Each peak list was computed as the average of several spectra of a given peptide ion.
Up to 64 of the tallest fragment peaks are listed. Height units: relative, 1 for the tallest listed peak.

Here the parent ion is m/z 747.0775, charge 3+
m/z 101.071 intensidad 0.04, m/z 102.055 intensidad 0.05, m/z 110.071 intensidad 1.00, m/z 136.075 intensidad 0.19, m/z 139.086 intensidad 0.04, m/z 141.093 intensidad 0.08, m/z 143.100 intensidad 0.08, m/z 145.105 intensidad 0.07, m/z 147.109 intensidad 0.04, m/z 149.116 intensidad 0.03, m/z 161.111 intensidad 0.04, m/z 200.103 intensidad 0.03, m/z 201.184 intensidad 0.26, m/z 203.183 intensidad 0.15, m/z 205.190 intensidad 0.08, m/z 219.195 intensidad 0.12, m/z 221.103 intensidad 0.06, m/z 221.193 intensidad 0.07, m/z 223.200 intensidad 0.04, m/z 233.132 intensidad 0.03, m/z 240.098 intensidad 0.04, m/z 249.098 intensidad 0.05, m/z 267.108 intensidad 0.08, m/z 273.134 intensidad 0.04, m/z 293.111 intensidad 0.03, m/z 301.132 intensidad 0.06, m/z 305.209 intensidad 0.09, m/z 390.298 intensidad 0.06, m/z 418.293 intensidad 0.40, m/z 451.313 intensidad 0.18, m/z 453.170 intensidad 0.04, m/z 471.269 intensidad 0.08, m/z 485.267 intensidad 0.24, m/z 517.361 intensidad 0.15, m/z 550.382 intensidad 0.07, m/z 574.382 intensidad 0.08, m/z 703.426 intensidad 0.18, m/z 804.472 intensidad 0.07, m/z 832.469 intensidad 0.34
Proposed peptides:
1) (+304.21)-IVGEEHYETAQQVK(+304.21), 99%
Modified residues: an iTRAQ 8-plex tag on the N-terminus and an iTRAQ 8-plex tag on K14
Calculated monoisotopic mass: 2238.2106 Da
Share of listed intensity explained: 73%
Peak identities:
451.313	y1
550.382	y2
418.293	b1
517.361	b2
574.382	b3
703.426	b4
832.469	b5
485.267	b6^2+
390.298	a1
804.472	a5
200.103	internal AQ
249.098	internal EH-H2O
267.108	internal EH
273.134	internal HY-CO
293.111	internal YE
301.132	internal HY
453.170	internal GEEH
101.071	Q immonium
102.055	E immonium
110.071	H immonium
136.075	Y immonium
305.209	whole tag

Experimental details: The material is from Arabidopsis thaliana. Which fragmentation method? HCD.